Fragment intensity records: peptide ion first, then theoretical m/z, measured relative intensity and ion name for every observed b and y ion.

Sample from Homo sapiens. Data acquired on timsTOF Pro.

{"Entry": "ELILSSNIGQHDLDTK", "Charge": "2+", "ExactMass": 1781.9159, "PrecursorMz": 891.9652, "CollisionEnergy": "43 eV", "mass": [243.1339, 1026.5215, 356.2180, 476.2715, 248.1605, 591.2985, 757.4091, 556.3341, 1140.5643, 1314.6284, 469.3021, 363.1874, 1227.5964, 1427.7125, 870.4931, 856.4159, 728.3574, 1535.7700, 643.3661, 913.4374], "I": [999, 973, 913, 836, 680, 646, 646, 612, 594, 560, 525, 396, 370, 370, 319, 301, 215, 129, 95, 86], "label": ["b2", "y9", "b3", "y4", "y2", "y5", "b7", "b5", "y10", "y12", "b4", "y3", "y11", "y13", "b8", "y7", "y6", "b14", "b6", "y8"]}

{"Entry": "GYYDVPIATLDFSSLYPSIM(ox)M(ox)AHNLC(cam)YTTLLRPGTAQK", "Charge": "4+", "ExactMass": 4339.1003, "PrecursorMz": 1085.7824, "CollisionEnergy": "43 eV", "mass": [384.1554, 1508.7889, 1268.1295, 598.2507, 499.1823, 757.4315], "I": [999, 880, 559, 523, 464, 274], "label": ["b3", "y13", "y22++", "b5", "b4", "y7"]}

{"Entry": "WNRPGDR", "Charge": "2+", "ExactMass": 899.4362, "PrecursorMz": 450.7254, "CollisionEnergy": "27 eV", "mass": [444.2201, 726.3318, 290.1459, 457.2306, 347.1674, 301.1295, 600.3212, 611.3049, 714.3641], "I": [999, 477, 436, 426, 266, 249, 239, 235, 201], "label": ["y4", "b6", "y2", "b3", "y3", "b2", "y5", "b5", "y6"]}

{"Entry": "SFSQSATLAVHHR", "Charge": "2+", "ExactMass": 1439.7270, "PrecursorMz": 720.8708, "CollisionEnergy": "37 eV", "mass": [833.4741, 449.2368, 904.5112, 312.1779, 1129.5636, 619.3423, 732.4264, 322.1397, 893.4363, 548.3052, 235.1077, 537.2303, 709.3151, 991.5432, 1206.6338, 992.5048, 450.1983, 608.2675, 1119.6018], "I": [999, 837, 800, 698, 470, 439, 433, 415, 409, 403, 367, 349, 307, 307, 307, 253, 162, 144, 60], "label": ["y7", "y3", "y8", "y2", "b11", "y5", "y6", "b3", "b9", "y4", "b2", "b5", "b7", "y9", "y11", "b10", "b4", "b6", "y10"]}

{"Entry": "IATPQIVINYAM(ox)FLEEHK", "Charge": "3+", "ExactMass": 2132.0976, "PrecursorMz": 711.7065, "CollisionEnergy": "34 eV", "mass": [705.8397, 924.4717, 974.9955, 1020.4819, 475.2260, 836.5240, 649.2977, 510.7446, 802.4094, 542.2569, 875.9453, 811.9160, 413.2143, 949.4448, 655.3409, 592.2762, 1297.5881, 950.5670, 1410.6722], "I": [999, 999, 901, 828, 767, 670, 585, 560, 536, 512, 475, 439, 426, 366, 341, 292, 244, 122, 122], "label": ["y11++", "y15++", "y16++", "y8", "y7++", "b8", "y10++", "y8++", "y6", "y4", "y14++", "y13++", "y3", "y7", "y5", "y9++", "y10", "b9", "y11"]}

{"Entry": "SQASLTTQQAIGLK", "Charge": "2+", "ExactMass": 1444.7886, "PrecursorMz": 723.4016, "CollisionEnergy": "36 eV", "mass": [317.2183, 959.5520, 287.1350, 374.1670, 757.4567, 1159.6681, 487.2511, 858.5043, 1016.5007, 588.2988, 689.3464, 629.3981, 430.3024, 501.3395, 216.0979, 1072.6361, 1230.7052], "I": [999, 953, 740, 657, 611, 583, 537, 472, 472, 462, 453, 426, 398, 287, 268, 204, 92], "label": ["y3", "y9", "b3", "b4", "y7", "y11", "b5", "y8", "b10", "b6", "b7", "y6", "y4", "y5", "b2", "y10", "y12"]}

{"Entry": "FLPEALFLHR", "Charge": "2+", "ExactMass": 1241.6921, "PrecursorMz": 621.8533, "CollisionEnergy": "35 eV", "mass": [756.4515, 572.3303, 1095.6310, 685.4144, 312.1779, 558.2922, 425.2619, 982.5469, 885.4941], "I": [999, 828, 674, 617, 560, 520, 455, 406, 276], "label": ["y6", "y4", "y9", "y5", "y2", "b5", "y3", "y8", "y7"]}